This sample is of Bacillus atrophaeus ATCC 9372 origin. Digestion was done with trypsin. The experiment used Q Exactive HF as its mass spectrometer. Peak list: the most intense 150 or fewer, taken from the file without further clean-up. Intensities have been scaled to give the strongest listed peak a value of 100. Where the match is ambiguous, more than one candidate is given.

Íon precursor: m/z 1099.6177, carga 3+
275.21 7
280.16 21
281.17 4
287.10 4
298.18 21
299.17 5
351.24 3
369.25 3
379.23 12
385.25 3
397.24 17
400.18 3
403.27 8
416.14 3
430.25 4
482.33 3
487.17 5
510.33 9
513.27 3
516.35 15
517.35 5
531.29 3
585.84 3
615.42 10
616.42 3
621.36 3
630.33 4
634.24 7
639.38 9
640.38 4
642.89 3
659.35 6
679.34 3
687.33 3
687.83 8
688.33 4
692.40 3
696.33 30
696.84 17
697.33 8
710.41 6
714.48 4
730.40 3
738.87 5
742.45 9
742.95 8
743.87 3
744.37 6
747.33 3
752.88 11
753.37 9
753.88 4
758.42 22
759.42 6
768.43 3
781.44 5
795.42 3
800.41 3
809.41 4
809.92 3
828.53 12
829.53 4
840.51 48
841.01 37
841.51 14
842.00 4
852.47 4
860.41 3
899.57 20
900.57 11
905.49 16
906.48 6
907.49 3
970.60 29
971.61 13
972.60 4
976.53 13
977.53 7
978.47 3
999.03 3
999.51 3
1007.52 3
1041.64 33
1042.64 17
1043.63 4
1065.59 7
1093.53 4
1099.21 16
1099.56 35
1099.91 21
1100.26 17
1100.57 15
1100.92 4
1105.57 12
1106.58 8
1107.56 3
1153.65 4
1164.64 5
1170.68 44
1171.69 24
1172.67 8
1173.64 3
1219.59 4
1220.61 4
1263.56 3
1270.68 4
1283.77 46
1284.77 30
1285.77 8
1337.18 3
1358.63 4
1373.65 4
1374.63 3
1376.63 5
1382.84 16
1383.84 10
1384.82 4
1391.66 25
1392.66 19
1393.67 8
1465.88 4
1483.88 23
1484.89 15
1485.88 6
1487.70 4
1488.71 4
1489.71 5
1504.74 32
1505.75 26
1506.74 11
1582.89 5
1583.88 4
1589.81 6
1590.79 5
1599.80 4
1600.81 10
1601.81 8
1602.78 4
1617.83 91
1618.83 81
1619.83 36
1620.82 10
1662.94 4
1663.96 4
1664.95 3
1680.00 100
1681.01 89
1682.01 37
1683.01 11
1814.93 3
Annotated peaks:
275.21	y2
280.16	internal-PVT-H2O
281.17	internal-PVT-H2O iso1
287.10	internal-NGD
298.18	internal-PVT
385.25	y3-H2O
397.24	internal-PVTV
403.27	y3
416.14	internal-ENGD
430.25	b4
510.33	internal-PVTVI
516.35	y4
517.35	y4 iso1
531.29	b5
585.84	y11 2+
615.42	y5
616.42	y5 iso1
659.35	b6
687.33	b13-H2O 2+
687.83	b13-NH3 2+
688.33	b13-NH3 2+ iso1
696.33	b13 2+
696.84	b13 2+ iso1
697.33	b13 2+ iso2
714.48	y6
742.45	y14 2+
742.95	y14 2+ iso1
743.87	b14-H2O 2+
744.37	b14-NH3 2+
752.88	b14 2+
758.42	b7
759.42	b7 iso1
800.41	b15-H2O 2+
809.41	b15 2+
809.92	b15 2+ iso1
828.53	y7
840.51	y16 2+
841.01	y16 2+ iso1
841.51	y16 2+ iso2
899.57	y8
900.57	y8 iso1
905.49	b8
970.60	y9
971.61	y9 iso1
976.53	b9
977.53	b9 iso1
999.03	b19-NH3 2+
1041.64	y10
1042.64	y10 iso1
1105.57	b10
1106.58	b10 iso1
1153.65	y11-NH3
1170.68	y11
1171.69	y11 iso1
1283.77	y12
1284.77	y12 iso1
1285.77	y12 iso2
1373.65	b13-H2O
1374.63	b13-NH3
1382.84	y13
1383.84	y13 iso1
1391.66	b13
1392.66	b13 iso1
1393.67	b13 iso2
1465.88	y14-H2O
1483.88	y14
1484.89	y14 iso1
1485.88	y14 iso2
1504.74	b14
1505.75	b14 iso1
1506.74	b14 iso2
1599.80	b15-H2O
1600.81	b15-NH3
1601.81	b15-NH3 iso1
1617.83	b15
1618.83	b15 iso1
1619.83	b15 iso2
1680.00	y16
1681.01	y16 iso1
1682.01	y16 iso2
1683.01	y16 iso3
Peptide call: KIGMTQVFAENGDLIPVTVIEAAANVVLQKK
Conf.: confident
Modifications: none | Calculated mass: 3295.8214 Da | Share of listed intensity explained: 79% | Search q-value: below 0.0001 | Measured neutral mass: 3295.831 Da